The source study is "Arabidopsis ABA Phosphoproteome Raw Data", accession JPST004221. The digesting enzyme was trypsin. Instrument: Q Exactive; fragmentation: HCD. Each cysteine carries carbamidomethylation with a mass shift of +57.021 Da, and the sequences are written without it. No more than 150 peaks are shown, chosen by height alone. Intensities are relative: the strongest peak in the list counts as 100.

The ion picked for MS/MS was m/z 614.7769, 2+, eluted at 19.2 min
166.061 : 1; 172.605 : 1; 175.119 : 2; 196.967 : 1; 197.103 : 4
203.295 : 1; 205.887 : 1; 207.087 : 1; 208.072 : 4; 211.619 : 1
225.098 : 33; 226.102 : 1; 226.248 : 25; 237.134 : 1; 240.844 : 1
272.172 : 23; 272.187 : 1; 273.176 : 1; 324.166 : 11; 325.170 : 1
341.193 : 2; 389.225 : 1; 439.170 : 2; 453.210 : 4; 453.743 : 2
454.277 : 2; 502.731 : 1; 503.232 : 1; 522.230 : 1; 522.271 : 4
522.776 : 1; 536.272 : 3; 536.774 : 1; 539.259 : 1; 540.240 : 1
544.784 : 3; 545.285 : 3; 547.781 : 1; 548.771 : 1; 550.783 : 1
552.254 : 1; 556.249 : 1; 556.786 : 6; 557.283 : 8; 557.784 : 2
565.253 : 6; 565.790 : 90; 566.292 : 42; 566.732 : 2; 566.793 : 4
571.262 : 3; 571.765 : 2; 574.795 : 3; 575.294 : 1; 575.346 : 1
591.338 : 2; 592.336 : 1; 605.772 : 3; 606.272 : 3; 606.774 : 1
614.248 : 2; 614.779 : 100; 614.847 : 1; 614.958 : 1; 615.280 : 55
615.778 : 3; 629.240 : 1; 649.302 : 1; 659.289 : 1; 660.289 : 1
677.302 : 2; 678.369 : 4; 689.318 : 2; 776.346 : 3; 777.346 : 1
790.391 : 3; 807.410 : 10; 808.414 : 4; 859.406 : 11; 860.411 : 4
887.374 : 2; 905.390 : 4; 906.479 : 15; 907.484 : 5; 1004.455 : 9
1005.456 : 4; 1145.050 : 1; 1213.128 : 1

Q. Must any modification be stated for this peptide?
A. Yes. Modification list: phosphorylation on S8.

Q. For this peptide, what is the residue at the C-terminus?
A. R, that is, arginine.

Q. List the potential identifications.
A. SHVESHIS(ph)PR [very strong]

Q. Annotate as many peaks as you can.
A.
- 614.779: p^2+
- 565.790: p-98^2+
- 615.280: p^2+ 13C
- 566.292: p-98^2+ 13C
- 225.098: b2
- 272.172: y2
- 906.479: y8-98
- 324.166: b3
- 859.406: b8-98
- 807.410: y7-98
- 1004.455: y8
- 907.484: y8-98 13C
- 1005.456: y8 13C
- 808.414: y7-98 13C
- 566.793: p-98^2+ 13C2
- 522.271: y9-98^2+
- 905.390: y7
- 678.369: y6-98
- 197.103: a2
- 860.411: b8-98 13C
- 453.210: b4
- 615.778: p^2+ 13C2
- 776.346: y6
- 606.272: p-18^2+ 13C
- 571.262: y9^2+
- 605.772: p-18^2+
- 790.391: b7
- 439.170: y3
- 454.277: y4-98
- 591.338: y5-98
- 341.193: y3-98
- 453.743: y8-98^2+
- 571.765: y9^2+ 13C
- 175.119: y1
- 677.302: b6
- 689.318: y5
- 887.374: y7-18
- 606.774: p-18^2+ 13C2
- 237.134: int(HV)
- 659.289: b6-18
- 226.102: b2 13C
- 540.240: b5
- 777.346: y6 13C
- 502.731: y8^2+
- 325.170: b3 13C
- 273.176: y2 13C
- 522.776: y9-98^2+ 13C
- 522.230: b5-18
- 552.254: y4
- 592.336: y5-98 13C
- 207.087: b2-18
- 649.302: a6
- 503.232: y8^2+ 13C
- 660.289: b6-18 13C

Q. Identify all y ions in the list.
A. y1, y2, y3, y4, y5, y6, y7, y8 and y9.

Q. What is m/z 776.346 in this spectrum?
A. The identity of the m/z 776.346 peak is y6: the last 6 residues (SHISPR), charge 1+.